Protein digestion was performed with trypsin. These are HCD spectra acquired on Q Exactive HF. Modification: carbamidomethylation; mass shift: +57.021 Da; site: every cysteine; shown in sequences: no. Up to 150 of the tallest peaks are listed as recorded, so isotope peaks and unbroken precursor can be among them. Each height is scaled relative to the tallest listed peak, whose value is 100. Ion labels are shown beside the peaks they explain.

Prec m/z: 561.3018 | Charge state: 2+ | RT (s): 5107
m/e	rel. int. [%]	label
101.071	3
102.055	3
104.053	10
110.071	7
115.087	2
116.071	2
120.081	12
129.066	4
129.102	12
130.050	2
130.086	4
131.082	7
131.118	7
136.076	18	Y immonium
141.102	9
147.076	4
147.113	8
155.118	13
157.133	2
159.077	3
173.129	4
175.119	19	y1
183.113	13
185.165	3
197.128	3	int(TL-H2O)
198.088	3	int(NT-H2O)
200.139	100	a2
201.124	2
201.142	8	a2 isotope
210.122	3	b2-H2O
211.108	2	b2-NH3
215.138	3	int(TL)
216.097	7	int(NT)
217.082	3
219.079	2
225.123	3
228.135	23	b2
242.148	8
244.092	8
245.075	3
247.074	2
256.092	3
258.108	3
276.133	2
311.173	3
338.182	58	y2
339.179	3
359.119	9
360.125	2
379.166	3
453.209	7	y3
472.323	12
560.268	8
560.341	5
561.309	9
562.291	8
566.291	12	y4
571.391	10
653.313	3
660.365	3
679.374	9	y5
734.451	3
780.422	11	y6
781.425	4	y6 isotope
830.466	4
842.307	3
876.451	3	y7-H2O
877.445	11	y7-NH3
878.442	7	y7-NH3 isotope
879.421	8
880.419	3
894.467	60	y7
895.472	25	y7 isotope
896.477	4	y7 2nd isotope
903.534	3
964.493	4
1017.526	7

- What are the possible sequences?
  NINTLIDYR
Reliability: 99%

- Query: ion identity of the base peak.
  Identity of m/z 200.139: a2 - the first 2 residues (NI), charge 1+, minus CO.